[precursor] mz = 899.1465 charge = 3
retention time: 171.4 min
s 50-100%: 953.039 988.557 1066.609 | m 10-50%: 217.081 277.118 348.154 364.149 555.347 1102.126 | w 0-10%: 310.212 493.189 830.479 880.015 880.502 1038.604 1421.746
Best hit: SEFEAGVAPESAATLRPDLAKPIVVGA
Chance of being right: 90%
Modified residues: none
Theoretical neutral mass: 2694.4228 Da
Bond coverage: 7 of 26
Source protein: NADH-quinone oxidoreductase subunit F (nuoF, Q88FH3)
Protein positions: 427-453
Order not shown by the fragments: S1-E2, G6-V7, P9-K21, P22-A27
Peaks accounted for: y6 = 555.347 | y19^2+ = 953.039 | y20^2+ = 988.557 | y22^2+ = 1066.609 | y23^2+ = 1102.126 | b2 = 217.081 | b3 = 364.149 | b4 = 493.189 | internal EF = 277.118 | internal PIV = 310.212 | internal FEA = 348.154

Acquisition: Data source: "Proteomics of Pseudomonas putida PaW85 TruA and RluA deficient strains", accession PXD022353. The material is from Pseudomonas putida KT2440. The sample: strain: PaW85 (KT2440 isogenic); material: whole cells; genotype: truA deletion; medium: M9 glucose + casamino acids; time: mid-log phase. Protease for the digest: trypsin. The spectra were recorded on LTQ Orbitrap XL.